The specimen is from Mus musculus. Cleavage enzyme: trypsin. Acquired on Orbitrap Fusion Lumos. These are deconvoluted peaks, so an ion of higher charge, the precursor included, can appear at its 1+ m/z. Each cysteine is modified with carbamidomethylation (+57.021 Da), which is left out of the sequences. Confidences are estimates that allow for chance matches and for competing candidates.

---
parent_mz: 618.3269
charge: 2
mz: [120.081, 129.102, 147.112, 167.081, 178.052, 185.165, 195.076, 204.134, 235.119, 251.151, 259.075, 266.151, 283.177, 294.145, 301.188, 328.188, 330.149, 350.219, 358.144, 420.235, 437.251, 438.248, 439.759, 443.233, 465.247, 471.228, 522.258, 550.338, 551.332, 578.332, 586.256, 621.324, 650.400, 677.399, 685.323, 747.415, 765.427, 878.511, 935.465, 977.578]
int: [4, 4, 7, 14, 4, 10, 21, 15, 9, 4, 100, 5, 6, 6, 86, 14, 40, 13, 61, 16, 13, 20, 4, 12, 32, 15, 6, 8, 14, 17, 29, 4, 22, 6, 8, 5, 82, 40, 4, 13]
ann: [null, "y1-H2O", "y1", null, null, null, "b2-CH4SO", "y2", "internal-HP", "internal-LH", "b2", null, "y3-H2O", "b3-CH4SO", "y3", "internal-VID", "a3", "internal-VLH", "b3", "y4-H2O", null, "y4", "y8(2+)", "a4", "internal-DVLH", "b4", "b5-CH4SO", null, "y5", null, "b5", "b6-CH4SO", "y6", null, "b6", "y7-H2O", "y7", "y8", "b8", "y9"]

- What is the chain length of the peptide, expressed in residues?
  Residues: 11.

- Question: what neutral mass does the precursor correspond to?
  Neutral mass: 1234.639 Da; formula: (m/z − 1.00728) × 2.

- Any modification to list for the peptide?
  Yes, it bears cyclisation to pyroglutamate on the N-terminus and oxidation on M2.

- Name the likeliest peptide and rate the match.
  1. [Gln->pyro-Glu]-QM[Oxidation]VIDVLHPGK: 99%

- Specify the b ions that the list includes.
  b2, b3, b4, b5, b6 and b8.

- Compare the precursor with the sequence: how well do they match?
  Referenced to the computed m/z of 618.3263, the error is +1.0 ppm.

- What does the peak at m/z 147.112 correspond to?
  m/z 147.112 is due to y1, that is, the last residue (K), charge 1+.

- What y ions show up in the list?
  y1, y2, y3, y4, y5, y6, y7, y8 and y9.